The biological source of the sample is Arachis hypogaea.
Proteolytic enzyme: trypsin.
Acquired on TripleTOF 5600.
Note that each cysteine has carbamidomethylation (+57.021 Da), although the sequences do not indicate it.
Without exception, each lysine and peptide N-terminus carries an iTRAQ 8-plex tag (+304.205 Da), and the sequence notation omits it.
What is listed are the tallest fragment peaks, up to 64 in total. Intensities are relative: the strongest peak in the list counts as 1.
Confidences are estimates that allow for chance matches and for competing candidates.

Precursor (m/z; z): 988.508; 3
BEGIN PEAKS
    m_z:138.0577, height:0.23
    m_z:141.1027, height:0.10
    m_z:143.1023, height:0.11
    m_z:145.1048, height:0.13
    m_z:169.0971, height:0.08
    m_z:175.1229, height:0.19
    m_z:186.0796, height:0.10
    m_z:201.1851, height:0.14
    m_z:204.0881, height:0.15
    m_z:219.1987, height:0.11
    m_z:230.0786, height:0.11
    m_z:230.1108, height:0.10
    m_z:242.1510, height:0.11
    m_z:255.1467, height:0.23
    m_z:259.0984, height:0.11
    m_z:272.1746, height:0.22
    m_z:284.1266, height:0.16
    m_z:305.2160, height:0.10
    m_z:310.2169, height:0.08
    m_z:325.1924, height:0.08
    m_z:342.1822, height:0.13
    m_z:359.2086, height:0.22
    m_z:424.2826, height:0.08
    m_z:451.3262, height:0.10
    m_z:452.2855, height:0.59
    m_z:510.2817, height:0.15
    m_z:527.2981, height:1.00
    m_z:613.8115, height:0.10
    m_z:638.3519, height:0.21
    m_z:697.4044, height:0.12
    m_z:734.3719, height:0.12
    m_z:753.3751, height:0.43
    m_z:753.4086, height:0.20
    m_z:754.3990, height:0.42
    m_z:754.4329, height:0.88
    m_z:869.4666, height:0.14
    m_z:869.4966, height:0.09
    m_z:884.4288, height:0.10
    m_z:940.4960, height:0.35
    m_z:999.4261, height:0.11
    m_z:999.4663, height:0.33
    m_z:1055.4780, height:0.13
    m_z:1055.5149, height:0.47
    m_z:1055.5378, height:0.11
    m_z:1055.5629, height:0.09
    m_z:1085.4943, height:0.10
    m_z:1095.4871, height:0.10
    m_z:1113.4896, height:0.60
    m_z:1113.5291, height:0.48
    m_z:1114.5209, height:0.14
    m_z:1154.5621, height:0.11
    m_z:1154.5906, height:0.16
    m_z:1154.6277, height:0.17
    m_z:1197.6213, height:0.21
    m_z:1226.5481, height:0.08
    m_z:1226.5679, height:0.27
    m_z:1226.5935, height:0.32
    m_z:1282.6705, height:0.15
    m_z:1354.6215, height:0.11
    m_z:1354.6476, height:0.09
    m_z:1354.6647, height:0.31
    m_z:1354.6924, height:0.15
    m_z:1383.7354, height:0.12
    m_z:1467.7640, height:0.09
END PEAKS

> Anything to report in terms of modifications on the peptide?
No, none.

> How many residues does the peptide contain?
Its length is 24 residues.

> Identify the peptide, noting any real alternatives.
FWDMDNIQLLTQVDADGGLPASPR [firm, 99%]

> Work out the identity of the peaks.
527.2981: y5+ | 754.4329: y8+ | 1113.4896: b6+ | 452.2855: b1+ | 1055.5149: y11+ | 940.4960: y10+ | 999.4663: b5+ | 1226.5935: b7+ | 255.1467: y2-NH3+ | 272.1746: y2+ | 359.2086: y3+ | 753.4086: b3+ | 175.1229: y1+ | 1154.5906: y12+ | 1282.6705: y13+ | 869.4666: y17++ | 342.1822: y3-NH3+ | 697.4044: y7+ | 242.1510: int IQ | 230.0786: int DN | 1154.5621: y22-H2O++ | 884.4288: b4+ | 305.2160: whole tag | 141.1027: int PA-CO | 1095.4871: b6-H2O+ | 1467.7640: b9+ | 1354.6476: b8+ | 325.1924: int GGLP | 424.2826: a1+ | 169.0971: int PA

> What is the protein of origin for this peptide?
CTLH domain-containing protein (Ahy_A02g006296, A0A445E9T9), residues 742 to 765 (shared; other genes: 1).